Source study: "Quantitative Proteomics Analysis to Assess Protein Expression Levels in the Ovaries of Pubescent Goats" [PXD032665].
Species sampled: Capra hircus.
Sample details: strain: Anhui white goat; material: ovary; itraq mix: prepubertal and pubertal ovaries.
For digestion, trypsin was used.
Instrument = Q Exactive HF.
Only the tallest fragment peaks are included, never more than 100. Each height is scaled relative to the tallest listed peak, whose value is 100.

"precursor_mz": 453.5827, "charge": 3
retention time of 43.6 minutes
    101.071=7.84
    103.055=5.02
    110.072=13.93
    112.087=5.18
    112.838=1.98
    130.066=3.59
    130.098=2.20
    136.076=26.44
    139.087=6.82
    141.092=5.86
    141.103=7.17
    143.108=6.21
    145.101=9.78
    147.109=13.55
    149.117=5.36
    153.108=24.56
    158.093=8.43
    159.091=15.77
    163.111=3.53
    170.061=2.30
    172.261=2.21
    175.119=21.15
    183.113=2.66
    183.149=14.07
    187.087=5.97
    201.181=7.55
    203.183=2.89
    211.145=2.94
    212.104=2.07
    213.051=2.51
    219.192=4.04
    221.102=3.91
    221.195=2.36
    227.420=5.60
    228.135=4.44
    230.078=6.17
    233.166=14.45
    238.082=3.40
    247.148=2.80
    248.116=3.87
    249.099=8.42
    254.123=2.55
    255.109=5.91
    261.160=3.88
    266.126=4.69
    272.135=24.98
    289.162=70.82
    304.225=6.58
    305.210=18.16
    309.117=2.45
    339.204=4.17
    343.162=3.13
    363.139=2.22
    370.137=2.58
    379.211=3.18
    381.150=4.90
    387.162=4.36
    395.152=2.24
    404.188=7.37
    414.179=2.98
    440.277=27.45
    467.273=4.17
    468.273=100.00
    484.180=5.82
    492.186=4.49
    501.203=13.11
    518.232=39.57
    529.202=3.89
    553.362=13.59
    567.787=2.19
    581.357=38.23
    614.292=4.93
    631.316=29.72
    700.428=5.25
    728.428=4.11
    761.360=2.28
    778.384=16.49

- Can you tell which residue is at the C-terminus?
  Arginine, symbol R.

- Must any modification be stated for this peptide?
  Yes, namely an iTRAQ 8-plex tag on the N-terminus.

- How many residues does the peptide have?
  Residue count: 8.

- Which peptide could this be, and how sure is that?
  #1 (itraq8)-YLFLNDNR (confidence 99%)

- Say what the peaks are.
  imm. R-NH3 = 112.087 | imm. Y = 136.076 | y1-NH3 = 158.093 | y1 = 175.119 | internal LN = 228.135 | internal ND = 230.078 | internal LF-CO = 233.166 | internal LF = 261.160 | y2-NH3 = 272.135 | y2 = 289.162 | cleaved tag = 305.210 | internal LND = 343.162 | y3-NH3 = 387.162 | y3 = 404.188 | a1 = 440.277 | b1 = 468.273 | y4-NH3 = 501.203 | y4 = 518.232 | a2 = 553.362 | b2 = 581.357 | y5-NH3 = 614.292 | y5 = 631.316 | a3 = 700.428 | b3 = 728.428 | y6-NH3 = 761.360 | y6 = 778.384